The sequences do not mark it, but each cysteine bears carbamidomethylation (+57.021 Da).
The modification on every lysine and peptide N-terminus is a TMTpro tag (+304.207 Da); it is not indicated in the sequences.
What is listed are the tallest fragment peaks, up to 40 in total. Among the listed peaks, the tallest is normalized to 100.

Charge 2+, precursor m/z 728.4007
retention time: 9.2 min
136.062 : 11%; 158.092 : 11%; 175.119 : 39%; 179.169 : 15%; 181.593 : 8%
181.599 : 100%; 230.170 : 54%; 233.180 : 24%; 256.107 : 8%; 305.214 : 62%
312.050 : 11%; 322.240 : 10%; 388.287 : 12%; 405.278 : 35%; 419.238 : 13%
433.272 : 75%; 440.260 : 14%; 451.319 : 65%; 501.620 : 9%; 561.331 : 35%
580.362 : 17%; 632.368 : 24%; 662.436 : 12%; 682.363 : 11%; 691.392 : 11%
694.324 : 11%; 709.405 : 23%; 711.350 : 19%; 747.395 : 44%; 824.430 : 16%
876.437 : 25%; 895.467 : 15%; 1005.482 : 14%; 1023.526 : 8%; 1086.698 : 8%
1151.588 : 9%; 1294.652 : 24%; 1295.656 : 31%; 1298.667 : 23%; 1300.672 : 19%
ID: QQADEEK [99%]
Calculated monoisotopic mass: 1454.7862 Da | Error: +0.4 ppm | Share of listed intensity explained: 48% | Bonds covered: 6 of 6 | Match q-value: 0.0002 | Protein match: Calcium channel flower homolog (Cacfd1, Q8BG21) | Protein positions: 156-162 | Taxon: Mus musculus | Order not shown by the fragments: none
Peak assignments:
mz,ion
305.214,whole tag
405.278,a1
433.272,b1
451.319,y1
561.331,b2
580.362,y2
632.368,b3
691.392,y3-H2O
709.405,y3
747.395,b4
824.430,y4
876.437,b5
895.467,y5
1005.482,b6
1023.526,y6

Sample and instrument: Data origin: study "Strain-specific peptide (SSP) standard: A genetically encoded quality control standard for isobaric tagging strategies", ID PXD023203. Origin (species): Mus musculus. The sample: material: liver; mixed channels: liver from 8 mouse strains (129S1/SvImJ, A/J, C57BL/6J, CAST/EiJ, NOD/ShiLtJ, NZO/HlLtJ, PWK/PhJ, WSB/EiJ). Proteins were proteolysed with trypsin. Fragmentation was carried out by HCD, with Orbitrap Eclipse as the instrument.